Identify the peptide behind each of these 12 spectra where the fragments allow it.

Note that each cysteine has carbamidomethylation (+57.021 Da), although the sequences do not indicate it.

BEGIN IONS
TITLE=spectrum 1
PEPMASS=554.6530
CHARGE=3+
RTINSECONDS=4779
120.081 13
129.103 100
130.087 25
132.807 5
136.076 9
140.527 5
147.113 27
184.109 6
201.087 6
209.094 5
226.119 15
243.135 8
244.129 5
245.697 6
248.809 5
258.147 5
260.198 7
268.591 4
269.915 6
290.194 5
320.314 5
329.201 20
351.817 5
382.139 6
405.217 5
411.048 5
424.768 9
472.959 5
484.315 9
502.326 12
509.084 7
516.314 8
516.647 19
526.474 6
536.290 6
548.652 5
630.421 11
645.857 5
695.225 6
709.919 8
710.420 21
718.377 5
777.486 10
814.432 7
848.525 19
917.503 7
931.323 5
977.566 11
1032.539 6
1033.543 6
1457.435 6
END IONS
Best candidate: DKKEAIEAFKELLK
Confidence: 0.99
Fragment ions: 129.103 y1-H2O+, 147.113 y1+, 130.087 y1-NH3+, 848.525 y7+, 226.119 b2-H2O+, 120.081 imm(F), 502.326 y4+, 977.566 y8+, 630.421 y5+, 777.486 y6+, 484.315 y4-H2O+, 424.768 y7++, 709.919 y12++, 516.314 y13+++, 260.198 y2+, 814.432 b7+, 1033.543 b9+ 13C, 1032.539 b9+, 548.652 precursor-H2O+++, 405.217 internal-FKE, 244.129 b2+

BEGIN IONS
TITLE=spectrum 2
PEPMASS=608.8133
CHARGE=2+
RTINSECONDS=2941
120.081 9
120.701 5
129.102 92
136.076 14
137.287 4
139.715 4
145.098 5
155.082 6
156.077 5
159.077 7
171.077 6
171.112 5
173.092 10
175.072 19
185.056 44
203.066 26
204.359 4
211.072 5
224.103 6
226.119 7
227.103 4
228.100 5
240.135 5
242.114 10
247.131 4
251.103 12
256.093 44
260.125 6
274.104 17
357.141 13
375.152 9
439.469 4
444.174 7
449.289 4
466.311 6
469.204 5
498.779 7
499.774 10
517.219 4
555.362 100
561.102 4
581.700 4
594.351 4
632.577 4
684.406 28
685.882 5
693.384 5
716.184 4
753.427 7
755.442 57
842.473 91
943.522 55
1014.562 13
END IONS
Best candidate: DSATSAEPRIVA
Confidence: 0.99
Fragment ions: 555.362 y5+, 842.473 y8+, 755.442 y7+, 943.522 y9+, 256.093 b3-H2O+, 185.056 b2-H2O+, 684.406 y6+, 203.066 b2+, 175.072 a2+, 274.104 b3+, 357.141 b4-H2O+, 1014.562 y10+, 242.114 internal-SAT-H2O, 173.092 internal-AT, 375.152 b4+, 444.174 b5-H2O+, 159.077 internal-SA, 498.779 y10-H2O++, 466.311 internal-PRIV, 155.082 internal-AT-H2O, 260.125 internal-SAT, 145.098 internal-AT-CO, 171.112 y2-H2O+, 227.103 internal-EP

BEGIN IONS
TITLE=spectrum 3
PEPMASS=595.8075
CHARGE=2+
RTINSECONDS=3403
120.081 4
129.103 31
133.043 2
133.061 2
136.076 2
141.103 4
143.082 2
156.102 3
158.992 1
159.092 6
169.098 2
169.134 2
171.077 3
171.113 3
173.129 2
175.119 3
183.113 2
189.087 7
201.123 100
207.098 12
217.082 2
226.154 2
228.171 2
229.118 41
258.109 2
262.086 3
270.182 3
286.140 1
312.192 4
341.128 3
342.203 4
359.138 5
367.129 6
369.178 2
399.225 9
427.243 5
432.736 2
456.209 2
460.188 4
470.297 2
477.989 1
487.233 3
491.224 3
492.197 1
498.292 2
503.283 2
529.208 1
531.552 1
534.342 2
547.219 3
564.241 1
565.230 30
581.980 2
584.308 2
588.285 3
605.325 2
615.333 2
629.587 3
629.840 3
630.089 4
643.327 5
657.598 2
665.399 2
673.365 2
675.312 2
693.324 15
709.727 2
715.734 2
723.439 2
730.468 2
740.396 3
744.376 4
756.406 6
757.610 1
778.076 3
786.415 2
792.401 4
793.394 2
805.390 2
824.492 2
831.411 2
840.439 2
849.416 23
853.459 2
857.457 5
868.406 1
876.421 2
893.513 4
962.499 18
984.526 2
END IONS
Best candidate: DILGVKPTCTS
Confidence: 0.99
Fragment ions: 201.123 a2+, 229.118 b2+, 565.230 y5+, 849.416 y8+, 962.499 y9+, 693.324 y6+, 207.098 y2+, 399.225 b4+, 189.087 y2-H2O+, 367.129 y3+, 359.138 internal-PTC, 792.401 y7+, 460.188 internal-PTCT, 342.203 b3+, 547.219 y5-H2O+, 487.233 internal-KPTC, 341.128 internal-PTC-H2O, 270.182 internal-LGV, 262.086 internal-TC, 171.113 internal-LG, 498.292 b5+, 133.043 imm(C(cam)), 984.526 b9+, 228.171 internal-VK, 675.312 y6-H2O+, 824.492 b8+, 470.297 a5+, 723.439 b7+, 226.154 internal-KP, 831.411 y8-H2O+

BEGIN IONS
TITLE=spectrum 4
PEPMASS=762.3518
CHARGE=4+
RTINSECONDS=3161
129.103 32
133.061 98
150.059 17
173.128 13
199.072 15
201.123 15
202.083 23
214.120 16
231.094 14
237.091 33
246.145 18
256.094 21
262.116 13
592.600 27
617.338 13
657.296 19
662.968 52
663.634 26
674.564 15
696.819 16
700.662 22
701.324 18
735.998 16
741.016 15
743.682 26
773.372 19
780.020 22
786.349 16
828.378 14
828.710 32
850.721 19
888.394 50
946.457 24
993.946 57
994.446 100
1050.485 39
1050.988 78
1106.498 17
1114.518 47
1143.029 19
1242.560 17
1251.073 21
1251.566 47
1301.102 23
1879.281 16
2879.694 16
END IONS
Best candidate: DEKSQNKQISSYHDDPNLQGSEVNSLN
Confidence: 0.90
Fragment ions: 994.446 b17++ 13C, 133.061 y1+, 1050.988 b18++ 13C, 993.946 b17++, 662.968 b17+++, 888.394 b15++, 1114.518 b19++, 1251.566 b22++ 13C, 1050.485 b18++, 592.600 b15+++, 700.662 b18+++, 1251.073 b22++, 773.372 b13++, 1143.029 b20++, 246.145 y2+, 1242.560 b22-NH3++

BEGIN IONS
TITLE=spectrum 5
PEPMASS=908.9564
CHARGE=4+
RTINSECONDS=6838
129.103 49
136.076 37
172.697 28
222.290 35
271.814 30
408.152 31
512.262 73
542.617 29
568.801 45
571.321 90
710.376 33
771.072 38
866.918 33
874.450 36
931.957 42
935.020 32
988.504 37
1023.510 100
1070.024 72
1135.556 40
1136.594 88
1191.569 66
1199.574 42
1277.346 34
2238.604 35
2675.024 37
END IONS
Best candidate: DSRVLPPEELVQMYIDSDSKSLTEYDYKKAL
Confidence: 0.90
Fragment ions: 1023.510 b9+, 571.321 b5+, 1136.594 b10+, 512.262 b9++, 1070.024 y18++, 568.801 b10++, 931.957 y16++, 1199.574 y20++, 1135.556 y19++, 136.076 imm(Y), 988.504 y17++, 874.450 y15++

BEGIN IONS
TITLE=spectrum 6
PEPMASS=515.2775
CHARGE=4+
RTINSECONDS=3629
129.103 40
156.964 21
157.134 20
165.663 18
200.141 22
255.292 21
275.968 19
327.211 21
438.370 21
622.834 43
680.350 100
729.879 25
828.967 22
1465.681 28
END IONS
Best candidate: DRLKSVDAERESALERLA
Confidence: 0.60
Fragment ions: 680.350 y12++, 622.834 y11++, 729.879 y13++

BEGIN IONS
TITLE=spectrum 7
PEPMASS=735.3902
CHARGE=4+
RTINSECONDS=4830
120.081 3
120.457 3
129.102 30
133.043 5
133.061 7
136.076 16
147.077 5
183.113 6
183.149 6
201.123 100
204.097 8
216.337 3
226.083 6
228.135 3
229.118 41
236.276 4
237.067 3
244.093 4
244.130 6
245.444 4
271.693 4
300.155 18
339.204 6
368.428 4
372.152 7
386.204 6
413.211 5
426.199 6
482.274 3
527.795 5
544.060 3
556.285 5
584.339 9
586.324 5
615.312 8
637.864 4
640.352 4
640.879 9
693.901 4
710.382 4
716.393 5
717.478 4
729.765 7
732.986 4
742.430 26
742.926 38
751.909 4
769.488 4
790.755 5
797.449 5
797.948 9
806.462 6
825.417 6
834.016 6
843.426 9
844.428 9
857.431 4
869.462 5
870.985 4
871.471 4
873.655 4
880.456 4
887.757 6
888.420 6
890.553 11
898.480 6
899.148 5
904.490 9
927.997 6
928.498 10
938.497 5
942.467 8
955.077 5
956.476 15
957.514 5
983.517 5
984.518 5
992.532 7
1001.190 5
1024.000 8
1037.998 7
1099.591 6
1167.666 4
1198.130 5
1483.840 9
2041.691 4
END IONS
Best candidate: DLAADKQTLQNEQPLQVARCTKIINA
Confidence: 0.90
Fragment ions: 201.123 a2+, 229.118 b2+, 742.926 y13++ 13C, 742.430 y13++, 300.155 b3+, 928.498 y16++ 13C, 844.428 b8+ 13C, 797.948 y14-NH3++, 843.426 b8+, 1483.840 y13+, 204.097 y2+, 372.152 internal-QNE, 927.997 y16++, 386.204 internal-AADK, 339.204 internal-QPL, 825.417 b8-H2O+, 806.462 y14++, 938.497 b9-H2O+, 983.517 y17-NH3++, 413.211 b8-H2O++, 133.043 imm(C(cam)), 957.514 y8-H2O+, 797.449 y14-H2O++, 870.985 y15++, 693.901 y12++, 880.456 y23+++

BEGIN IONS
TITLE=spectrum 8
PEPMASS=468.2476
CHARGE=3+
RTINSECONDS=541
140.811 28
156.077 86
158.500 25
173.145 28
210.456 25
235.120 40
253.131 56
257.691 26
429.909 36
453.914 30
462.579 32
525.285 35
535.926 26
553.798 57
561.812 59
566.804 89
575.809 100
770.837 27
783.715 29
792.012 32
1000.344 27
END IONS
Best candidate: DRTRPKHSATPH
Confidence: 0.90
Fragment ions: 575.809 b10++, 566.804 b10-H2O++, 156.077 y1+, 253.131 y2+, 235.120 y2-H2O+, 429.909 y11+++, 525.285 b9++, 462.579 precursor-NH3+++

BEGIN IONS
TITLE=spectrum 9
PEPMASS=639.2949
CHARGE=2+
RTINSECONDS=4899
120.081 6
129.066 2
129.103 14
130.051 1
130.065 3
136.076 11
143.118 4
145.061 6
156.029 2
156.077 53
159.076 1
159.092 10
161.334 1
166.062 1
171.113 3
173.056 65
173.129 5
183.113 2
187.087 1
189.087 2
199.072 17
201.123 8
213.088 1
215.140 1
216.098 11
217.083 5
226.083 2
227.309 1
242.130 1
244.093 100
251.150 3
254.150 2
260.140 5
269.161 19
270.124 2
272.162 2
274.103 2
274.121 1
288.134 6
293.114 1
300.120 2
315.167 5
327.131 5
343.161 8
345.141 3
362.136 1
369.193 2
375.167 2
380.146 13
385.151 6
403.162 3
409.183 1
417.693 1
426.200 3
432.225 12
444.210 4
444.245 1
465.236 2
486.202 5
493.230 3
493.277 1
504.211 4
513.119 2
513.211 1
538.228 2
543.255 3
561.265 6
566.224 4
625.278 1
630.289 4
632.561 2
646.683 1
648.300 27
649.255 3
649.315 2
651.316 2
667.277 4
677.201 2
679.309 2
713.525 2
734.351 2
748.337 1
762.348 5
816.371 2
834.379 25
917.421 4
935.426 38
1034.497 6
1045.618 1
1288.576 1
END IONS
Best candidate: DGAVTWSEYLH
Confidence: 0.99
Fragment ions: 244.093 b3+, 173.056 b2+, 156.077 y1+, 935.426 y7+, 648.300 y5+, 834.379 y6+, 269.161 y2+, 199.072 internal-SE-H2O, 380.146 internal-SEY, 432.225 y3+, 216.098 a3+, 136.076 imm(Y), 159.092 imm(W), 201.123 internal-VT, 343.161 b4+, 288.134 internal-TW, 561.265 y4+, 145.061 a2+, 385.151 internal-WSE-H2O, 1034.497 y8+, 173.129 internal-VT-CO, 315.167 a4+, 260.140 internal-TW-CO, 217.083 internal-SE, 917.421 y7-H2O+, 444.210 b5+, 504.211 internal-TWSE, 143.118 internal-AV-CO, 566.224 internal-WSEY, 630.289 b6+, 403.162 internal-WSE, 493.230 internal-SEYL, 543.255 y4-H2O+, 426.200 b5-H2O+, 251.150 y2-H2O+, 171.113 internal-AV, 816.371 y6-H2O+, 270.124 internal-TW-H2O, 272.162 internal-AVT, 183.113 internal-VT-H2O, 226.083 b3-H2O+, 375.167 internal-TWS, 189.087 internal-SE-CO, 129.066 internal-GA, 254.150 internal-AVT-H2O, 274.121 internal-WS, 362.136 internal-SEY-H2O, 293.114 internal-EY, 417.693 y6++

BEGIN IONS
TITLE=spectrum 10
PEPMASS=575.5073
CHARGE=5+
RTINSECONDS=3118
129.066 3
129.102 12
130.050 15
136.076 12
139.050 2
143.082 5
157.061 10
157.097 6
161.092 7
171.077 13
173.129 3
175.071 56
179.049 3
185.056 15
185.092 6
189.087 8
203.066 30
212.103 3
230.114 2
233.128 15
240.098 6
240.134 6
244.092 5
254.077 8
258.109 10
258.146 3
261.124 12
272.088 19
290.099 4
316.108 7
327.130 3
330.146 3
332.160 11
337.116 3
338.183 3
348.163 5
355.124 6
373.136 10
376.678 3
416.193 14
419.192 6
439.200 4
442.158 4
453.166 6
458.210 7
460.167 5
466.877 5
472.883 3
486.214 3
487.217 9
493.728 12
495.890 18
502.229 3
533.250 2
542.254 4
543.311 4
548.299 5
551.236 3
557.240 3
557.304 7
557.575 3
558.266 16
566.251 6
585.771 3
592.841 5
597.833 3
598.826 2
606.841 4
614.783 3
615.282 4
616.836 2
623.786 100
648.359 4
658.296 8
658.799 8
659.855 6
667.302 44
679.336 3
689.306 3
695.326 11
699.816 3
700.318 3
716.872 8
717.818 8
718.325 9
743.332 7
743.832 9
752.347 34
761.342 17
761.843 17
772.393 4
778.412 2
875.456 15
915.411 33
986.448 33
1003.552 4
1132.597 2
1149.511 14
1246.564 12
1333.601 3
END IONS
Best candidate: DGINRQKTTVVTQNSVEKPVLLHHC
Confidence: 0.90
Fragment ions: 875.456 y7+, 716.872 y12++, 557.304 b10++, 316.108 y2+, 566.251 y4+, 453.166 y3+, 659.855 y11++, 606.841 b11++, 772.393 y13-NH3++, 648.359 b12-H2O++, 1003.552 y8+, 679.336 y5+, 597.833 b11-H2O++, 179.049 y1+, 258.146 a3+, 778.412 y6+, 1132.597 y9+

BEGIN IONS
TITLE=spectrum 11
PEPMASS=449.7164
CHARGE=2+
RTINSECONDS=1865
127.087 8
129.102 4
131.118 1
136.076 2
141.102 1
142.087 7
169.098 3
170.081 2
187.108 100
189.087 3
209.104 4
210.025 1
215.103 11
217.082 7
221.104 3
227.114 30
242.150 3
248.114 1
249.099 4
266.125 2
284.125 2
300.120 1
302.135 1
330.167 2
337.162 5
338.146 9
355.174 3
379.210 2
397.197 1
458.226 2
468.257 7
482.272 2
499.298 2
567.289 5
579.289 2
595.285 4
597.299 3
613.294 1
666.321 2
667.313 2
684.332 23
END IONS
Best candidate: DVSEIQHA
Confidence: 0.99
Fragment ions: 187.108 a2+, 227.114 y2+, 684.332 y6+, 215.103 b2+, 338.146 y3-NH3+, 217.082 internal-SE, 468.257 y4+, 337.162 y3-H2O+, 209.104 y2-H2O+, 355.174 y3+, 597.299 y5+, 189.087 internal-SE-CO, 242.150 internal-IQ, 330.167 internal-SEI, 379.210 internal-IQH, 266.125 internal-QH, 284.125 b3-H2O+, 579.289 y5-H2O+, 458.226 internal-SEIQ, 666.321 y6-H2O+, 302.135 b3+

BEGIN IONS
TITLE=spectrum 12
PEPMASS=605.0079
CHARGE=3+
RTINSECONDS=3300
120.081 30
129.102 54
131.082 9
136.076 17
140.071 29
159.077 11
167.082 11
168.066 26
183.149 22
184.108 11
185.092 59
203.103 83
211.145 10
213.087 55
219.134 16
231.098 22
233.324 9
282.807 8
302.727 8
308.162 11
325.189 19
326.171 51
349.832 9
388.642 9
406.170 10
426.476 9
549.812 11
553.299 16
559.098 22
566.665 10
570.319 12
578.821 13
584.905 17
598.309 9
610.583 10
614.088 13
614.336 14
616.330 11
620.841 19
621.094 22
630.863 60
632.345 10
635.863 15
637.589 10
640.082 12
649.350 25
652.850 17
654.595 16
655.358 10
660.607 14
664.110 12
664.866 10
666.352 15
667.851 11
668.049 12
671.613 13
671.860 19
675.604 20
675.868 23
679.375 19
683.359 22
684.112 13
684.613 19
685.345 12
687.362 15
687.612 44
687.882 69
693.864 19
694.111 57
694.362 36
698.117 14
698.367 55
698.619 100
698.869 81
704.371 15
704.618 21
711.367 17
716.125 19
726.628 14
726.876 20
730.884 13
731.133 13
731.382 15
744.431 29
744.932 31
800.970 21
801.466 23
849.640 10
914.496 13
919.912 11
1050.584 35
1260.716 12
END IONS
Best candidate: DPLINPISHRHSVKSL
Confidence: 0.90
Fragment ions: 687.882 y12++, 630.863 y11++, 185.092 a2+, 213.087 b2+, 326.171 b3+, 1050.584 y9+, 744.932 y13++ 13C, 744.431 y13++, 801.466 y14++ 13C, 800.970 y14++, 679.375 y12-NH3++, 325.189 internal-INP, 219.134 y2+, 553.299 b5+, 1260.716 y11+, 308.162 b3-H2O+, 632.345 b6-H2O+, 566.665 y15+++

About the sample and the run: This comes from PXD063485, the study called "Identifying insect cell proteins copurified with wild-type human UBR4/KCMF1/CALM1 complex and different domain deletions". Source species: Trichoplusia ni. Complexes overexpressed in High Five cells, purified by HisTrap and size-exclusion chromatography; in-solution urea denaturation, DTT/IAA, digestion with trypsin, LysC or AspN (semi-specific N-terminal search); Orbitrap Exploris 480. Recorded for this sample: strain: High Five cells; material: purified recombinant human UBR4/KCMF1/CALM1 complex with copurified insect proteins; extract: HisTrap affinity and size-exclusion purification. Protein digestion was performed with Asp-N. Measured on Orbitrap Exploris 480 (HCD).